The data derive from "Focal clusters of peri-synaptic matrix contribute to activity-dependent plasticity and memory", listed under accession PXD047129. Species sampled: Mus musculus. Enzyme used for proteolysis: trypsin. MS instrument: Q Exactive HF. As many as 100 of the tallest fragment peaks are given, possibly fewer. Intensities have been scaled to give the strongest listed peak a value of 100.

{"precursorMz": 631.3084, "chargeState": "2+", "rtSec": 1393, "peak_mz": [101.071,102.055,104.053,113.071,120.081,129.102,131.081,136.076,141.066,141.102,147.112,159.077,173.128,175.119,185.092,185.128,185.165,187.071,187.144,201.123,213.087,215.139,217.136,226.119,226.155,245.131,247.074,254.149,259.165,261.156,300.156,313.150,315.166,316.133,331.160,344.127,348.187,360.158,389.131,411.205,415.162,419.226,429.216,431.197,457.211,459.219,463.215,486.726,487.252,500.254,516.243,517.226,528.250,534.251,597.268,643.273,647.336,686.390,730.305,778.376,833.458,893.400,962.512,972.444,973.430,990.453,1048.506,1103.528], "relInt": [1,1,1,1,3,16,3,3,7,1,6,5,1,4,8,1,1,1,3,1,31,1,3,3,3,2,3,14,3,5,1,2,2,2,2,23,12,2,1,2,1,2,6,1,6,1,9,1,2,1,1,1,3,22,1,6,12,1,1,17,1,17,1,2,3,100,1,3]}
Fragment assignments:
ion	m/z
y1 +K	147.112
y2 +N	261.156
y3 +S	348.187
y4 +D	463.215
y5 +A	534.251
y6 +I	647.336
y7 +M	778.376
y8 +D	893.400
y9 +P	990.453
b2 +GT	159.077
y1-H2O	129.102
y3-NH3	331.160
y5-H2O	516.243
y5-NH3	517.226
y6-H2O^2+	315.166
y9-H2O	972.444
y9-NH3	973.430
y9-H2O^2+	486.726
b2-H2O	141.066
b3-H2O	254.149
b6-H2O	597.268
a2	131.081
int(PD-CO)	185.092
int(IA)	185.128
int(AD)	187.071
int(TI-CO)	187.144
int(PD)	213.087
int(TI)	215.139
int(MI-CO)	217.136
int(MI)	245.131
int(DM)	247.074
int(IAD)	300.156
int(PDM)	344.127
int(DMI)	360.158
int(DMIA)	431.197
int(IPDM)	457.211
int(PDMIA)	528.250
int(PDMIAD)	643.273
imm. M	104.053
Likeliest peptide: GTIPDMIADSNK 0.99
Mass error: +0.2 ppm; Share of listed intensity explained: 86%; Bond coverage: 10 of 11; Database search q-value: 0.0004; Neutral mass: 1260.602 Da; Order taken from the database: G1-T2